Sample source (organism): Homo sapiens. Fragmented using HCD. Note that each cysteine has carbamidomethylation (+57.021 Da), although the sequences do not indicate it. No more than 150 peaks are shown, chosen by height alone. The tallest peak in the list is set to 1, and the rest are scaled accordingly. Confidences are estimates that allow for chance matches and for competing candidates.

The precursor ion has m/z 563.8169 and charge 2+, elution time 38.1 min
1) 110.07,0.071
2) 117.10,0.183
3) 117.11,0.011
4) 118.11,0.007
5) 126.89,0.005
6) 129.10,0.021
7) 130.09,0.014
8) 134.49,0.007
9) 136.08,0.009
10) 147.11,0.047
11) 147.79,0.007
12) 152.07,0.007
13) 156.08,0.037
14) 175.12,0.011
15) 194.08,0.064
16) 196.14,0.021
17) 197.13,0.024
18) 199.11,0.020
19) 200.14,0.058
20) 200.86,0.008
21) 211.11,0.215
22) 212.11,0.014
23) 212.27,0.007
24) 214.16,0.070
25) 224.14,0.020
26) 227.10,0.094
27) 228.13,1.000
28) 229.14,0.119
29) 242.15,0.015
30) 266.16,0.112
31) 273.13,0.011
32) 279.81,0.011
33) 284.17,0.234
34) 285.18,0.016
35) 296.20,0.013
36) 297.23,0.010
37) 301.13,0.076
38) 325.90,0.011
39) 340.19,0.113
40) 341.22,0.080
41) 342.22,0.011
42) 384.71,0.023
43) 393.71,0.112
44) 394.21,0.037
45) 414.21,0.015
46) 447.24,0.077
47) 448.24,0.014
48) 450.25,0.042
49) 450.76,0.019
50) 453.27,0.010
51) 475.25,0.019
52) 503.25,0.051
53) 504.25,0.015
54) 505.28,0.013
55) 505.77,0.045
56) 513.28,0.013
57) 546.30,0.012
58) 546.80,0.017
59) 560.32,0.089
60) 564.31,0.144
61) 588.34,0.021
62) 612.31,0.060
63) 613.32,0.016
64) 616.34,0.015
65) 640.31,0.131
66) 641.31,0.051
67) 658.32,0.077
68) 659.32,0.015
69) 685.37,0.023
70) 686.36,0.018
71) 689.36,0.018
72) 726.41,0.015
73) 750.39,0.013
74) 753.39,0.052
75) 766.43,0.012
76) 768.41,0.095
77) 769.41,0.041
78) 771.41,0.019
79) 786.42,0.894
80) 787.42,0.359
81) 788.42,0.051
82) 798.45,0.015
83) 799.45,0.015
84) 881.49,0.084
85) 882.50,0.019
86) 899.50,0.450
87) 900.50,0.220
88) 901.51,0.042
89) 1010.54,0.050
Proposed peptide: VQLPELYHK - very strong, 99%
Molecular formula: C53H83N13O14 | Monoisotopic mass: 1125.6182 Da | Error: +0.9 ppm | Explained intensity: 84% | Backbone bonds with an ion: 7 of 8 | Taxon: Homo sapiens | Precursor neutral mass: 1125.619 Da
Peak identities:
147.11  y1
284.17  y2
447.24  y3
560.32  y4
689.36  y5
786.42  y6
393.71  y6^2+
899.50  y7
450.25  y7^2+
228.13  b2
341.22  b3
129.10  y1-H2O
130.09  y1-NH3
266.16  y2-H2O
768.41  y6-H2O
384.71  y6-H2O^2+
881.49  y7-H2O
1010.54  y8-NH3
505.28  y8-H2O^2+
505.77  y8-NH3^2+
211.11  b2-NH3
200.14  a2
199.11  int PE-CO
214.16  int QL-CO
227.10  int PE
242.15  int QL
273.13  int YH-CO
301.13  int YH
340.19  int LPE
414.21  int LYH
453.27  int LPEL
503.25  int PELY
640.31  int PELYH
110.07  H immonium
136.08  Y immonium
212.11  b2-NH3 M+1
229.14  b2 M+1
285.18  y2 M+1
342.22  b3 M+1
394.21  y6^2+ M+1
450.76  y7^2+ M+1
504.25  int PELY M+1
641.31  int PELYH M+1
769.41  y6-H2O M+1
787.42  y6 M+1
788.42  y6 M+2
882.50  y7-H2O M+1
900.50  y7 M+1
901.51  y7 M+2